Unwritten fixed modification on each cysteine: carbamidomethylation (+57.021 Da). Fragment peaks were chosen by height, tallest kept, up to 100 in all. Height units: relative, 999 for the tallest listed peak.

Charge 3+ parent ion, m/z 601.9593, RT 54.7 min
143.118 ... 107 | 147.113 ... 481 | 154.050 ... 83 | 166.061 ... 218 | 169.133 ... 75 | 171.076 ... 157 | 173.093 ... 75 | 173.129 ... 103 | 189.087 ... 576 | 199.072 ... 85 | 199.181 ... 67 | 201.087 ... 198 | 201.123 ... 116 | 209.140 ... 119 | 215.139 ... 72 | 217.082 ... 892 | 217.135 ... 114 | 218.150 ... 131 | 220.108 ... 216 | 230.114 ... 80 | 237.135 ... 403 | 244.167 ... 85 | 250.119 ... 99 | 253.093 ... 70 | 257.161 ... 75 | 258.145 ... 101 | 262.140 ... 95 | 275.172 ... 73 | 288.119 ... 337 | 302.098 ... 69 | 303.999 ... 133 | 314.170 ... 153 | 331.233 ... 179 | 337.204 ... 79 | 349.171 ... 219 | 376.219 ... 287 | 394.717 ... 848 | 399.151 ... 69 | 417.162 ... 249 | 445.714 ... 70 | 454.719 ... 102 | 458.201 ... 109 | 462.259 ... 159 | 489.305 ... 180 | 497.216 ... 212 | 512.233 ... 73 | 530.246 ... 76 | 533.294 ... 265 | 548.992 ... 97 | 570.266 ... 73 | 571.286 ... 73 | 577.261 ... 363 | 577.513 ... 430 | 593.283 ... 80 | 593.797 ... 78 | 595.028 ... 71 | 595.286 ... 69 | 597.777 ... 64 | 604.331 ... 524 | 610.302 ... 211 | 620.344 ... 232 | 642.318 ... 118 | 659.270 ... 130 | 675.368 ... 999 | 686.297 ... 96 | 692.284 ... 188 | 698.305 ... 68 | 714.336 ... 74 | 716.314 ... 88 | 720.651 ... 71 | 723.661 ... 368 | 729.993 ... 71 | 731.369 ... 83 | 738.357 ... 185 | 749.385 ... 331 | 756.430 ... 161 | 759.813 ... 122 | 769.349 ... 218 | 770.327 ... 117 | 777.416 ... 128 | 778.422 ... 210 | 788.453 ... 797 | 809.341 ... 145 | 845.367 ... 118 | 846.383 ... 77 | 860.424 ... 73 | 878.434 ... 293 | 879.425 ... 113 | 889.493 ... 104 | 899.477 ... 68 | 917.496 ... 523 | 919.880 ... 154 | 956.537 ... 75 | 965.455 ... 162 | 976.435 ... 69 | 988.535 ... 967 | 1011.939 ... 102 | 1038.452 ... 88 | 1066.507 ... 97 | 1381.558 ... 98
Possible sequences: {"IMHDIQTSEEMLTQK": "firm"}
Modified residues: none
Formula: C75H126N20O27S2
Calculated monoisotopic mass: 1802.8543 Da
Precursor error: +1.0 ppm
Backbone bonds with an ion: 11 of 14
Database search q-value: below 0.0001
Protein match: IKBKB interacting protein (IKBIP, A0AAA9RXF3)
Residues: 148-162
Neutral mass: 1802.856 Da
Stretches of unproven order: I1-D4
Peak assignments: 147.113 -> y1, 275.172 -> y2, 376.219 -> y3, 489.305 -> y4, 620.344 -> y5, 749.385 -> y6, 878.434 -> y7, 965.455 -> y8, 1066.507 -> y9, 597.777 -> y10++, 497.216 -> b4, 610.302 -> b5, 738.357 -> b6, 257.161 -> y2-H2O, 258.145 -> y2-NH3, 731.369 -> y6-H2O, 860.424 -> y7-H2O, 454.719 -> b8-H2O++, 1038.452 -> b9-NH3, 217.135 -> a2
Another precursor seems to contribute: SEAELAAALSDK, 2+, precursor 602.81. Ions: 217.082 -> b2, 262.140 -> y2, 288.119 -> b3, 349.171 -> y3, 417.162 -> b4, 462.259 -> y4, 530.246 -> b5, 533.294 -> y5, 604.331 -> y6, 675.368 -> y7, 788.453 -> y8, 917.496 -> y9, 988.535 -> y10

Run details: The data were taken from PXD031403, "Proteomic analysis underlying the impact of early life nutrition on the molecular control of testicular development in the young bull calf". Derived from Bos taurus. Conditions of this sample: material: testes parenchyma. Digestion: trypsin. The spectra come from Q Exactive, and fragmentation was by HCD.